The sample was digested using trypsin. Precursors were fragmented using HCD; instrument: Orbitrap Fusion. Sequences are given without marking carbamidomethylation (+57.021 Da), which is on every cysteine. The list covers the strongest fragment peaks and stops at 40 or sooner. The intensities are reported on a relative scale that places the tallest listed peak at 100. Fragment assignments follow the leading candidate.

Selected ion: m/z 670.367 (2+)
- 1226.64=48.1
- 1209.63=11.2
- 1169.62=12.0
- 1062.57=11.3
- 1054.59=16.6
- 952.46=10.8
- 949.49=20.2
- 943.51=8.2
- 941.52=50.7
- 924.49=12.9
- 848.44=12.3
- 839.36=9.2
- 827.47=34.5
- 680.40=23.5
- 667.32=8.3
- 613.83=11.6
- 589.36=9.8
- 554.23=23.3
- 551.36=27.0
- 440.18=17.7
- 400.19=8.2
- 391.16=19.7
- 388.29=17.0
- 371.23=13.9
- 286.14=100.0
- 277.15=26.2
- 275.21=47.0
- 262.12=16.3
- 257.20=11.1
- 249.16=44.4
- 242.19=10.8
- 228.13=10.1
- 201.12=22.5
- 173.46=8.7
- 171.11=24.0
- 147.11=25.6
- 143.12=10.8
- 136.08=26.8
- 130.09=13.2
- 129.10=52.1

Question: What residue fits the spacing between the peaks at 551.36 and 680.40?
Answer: Spacing 129.04 -> glutamate (E), residue mass 129.04.

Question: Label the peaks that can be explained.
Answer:
147.11,y1
275.21,y2
388.29,y3
551.36,y4
680.40,y5
827.47,y6
941.52,y7
1054.59,y8
1169.62,y9
1226.64,y10
613.83,y10 2+
171.11,b2
286.14,b3
129.10,y1-H2O
130.09,y1-NH3
257.20,y2-H2O
924.49,y7-NH3
1209.63,y10-NH3
143.12,a2
228.13,int. LN
242.19,int. IK
249.16,int. YI-CO
262.12,int. NF
277.15,int. YI
391.16,int. NFE
440.18,int. FEY
554.23,int. NFEY
136.08,imm. Y

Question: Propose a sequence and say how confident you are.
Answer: IGDLNFEYIKK
Certainty: almost certain, 99%
Also possible: none in contention